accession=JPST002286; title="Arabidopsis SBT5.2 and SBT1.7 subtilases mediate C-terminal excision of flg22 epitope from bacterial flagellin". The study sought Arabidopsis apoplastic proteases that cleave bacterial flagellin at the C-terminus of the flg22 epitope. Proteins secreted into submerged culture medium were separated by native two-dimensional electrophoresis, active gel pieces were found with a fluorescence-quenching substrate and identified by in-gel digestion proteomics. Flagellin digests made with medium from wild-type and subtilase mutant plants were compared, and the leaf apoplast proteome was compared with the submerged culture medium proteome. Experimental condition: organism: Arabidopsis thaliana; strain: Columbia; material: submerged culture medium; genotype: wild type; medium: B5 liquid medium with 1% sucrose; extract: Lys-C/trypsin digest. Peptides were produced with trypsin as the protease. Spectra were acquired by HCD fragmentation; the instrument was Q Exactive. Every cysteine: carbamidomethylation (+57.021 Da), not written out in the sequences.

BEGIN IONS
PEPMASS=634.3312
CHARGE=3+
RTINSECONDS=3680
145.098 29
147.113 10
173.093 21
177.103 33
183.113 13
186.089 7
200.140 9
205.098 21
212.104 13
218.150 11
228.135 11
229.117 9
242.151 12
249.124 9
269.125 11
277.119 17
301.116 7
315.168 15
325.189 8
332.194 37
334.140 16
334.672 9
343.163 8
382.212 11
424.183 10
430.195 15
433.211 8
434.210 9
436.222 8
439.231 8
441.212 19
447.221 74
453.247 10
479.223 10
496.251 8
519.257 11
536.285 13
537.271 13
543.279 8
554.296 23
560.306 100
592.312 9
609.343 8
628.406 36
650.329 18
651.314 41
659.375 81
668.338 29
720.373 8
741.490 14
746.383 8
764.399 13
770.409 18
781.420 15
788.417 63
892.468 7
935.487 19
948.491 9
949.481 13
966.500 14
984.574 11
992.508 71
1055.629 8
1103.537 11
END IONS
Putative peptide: TAGPNLNLQGFEVIDNAK
Match confidence: 99%
Modifications: none; Theoretical neutral mass: 1899.9690 Da; Precursor error: +1.4 ppm; Backbone bonds with an ion: 14 of 17; Neutral mass: 1899.972 Da
Labelled peaks:
147.113 y1+
218.150 y2+
332.194 y3+
447.221 y4+
560.306 y5+
659.375 y6+
788.417 y7+
935.487 y8+
992.508 y9+
173.093 b2+
441.212 b5+
554.296 b6+
668.338 b7+
781.420 b8+
966.500 b10+
200.140 y2-H2O+
315.168 y3-NH3+
430.195 y4-NH3+
543.279 y5-NH3+
770.409 y7-H2O+
1103.537 y10-NH3+
212.104 b3-H2O+
424.183 b5-NH3+
536.285 b6-H2O+
537.271 b6-NH3+
650.329 b7-H2O+
651.314 b7-NH3+
764.399 b8-NH3+
948.491 b10-H2O+
949.481 b10-NH3+
145.098 a2+
177.103 GF-CO internal
186.089 QG internal
205.098 GF internal
228.135 NL internal
229.117 EV internal
242.151 LQ internal
249.124 FE-CO internal
269.125 GPN internal
277.119 FE internal
301.116 DNA internal
325.189 PNL internal
334.140 GFE internal
343.163 IDN internal
382.212 GPNL internal
433.211 GFEV internal
439.231 PNLN internal